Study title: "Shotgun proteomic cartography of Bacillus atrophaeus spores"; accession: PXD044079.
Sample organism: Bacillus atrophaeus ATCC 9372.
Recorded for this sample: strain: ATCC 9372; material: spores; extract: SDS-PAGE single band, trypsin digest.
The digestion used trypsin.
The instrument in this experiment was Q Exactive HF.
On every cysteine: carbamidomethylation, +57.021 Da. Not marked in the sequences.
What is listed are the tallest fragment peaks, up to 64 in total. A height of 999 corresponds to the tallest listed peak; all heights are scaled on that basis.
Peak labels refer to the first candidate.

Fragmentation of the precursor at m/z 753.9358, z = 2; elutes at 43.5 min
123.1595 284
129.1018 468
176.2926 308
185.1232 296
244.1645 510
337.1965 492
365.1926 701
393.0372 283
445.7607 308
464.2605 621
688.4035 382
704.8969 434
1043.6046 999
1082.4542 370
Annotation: 688.4035: y7 | 1043.6046: y10 +LEI | 365.1926: b4 | 464.2605: b5 +V | 129.1018: y1-18 | 337.1965: a4
Shortlist:
- VAGHVLEIGGVKAEK (0.60)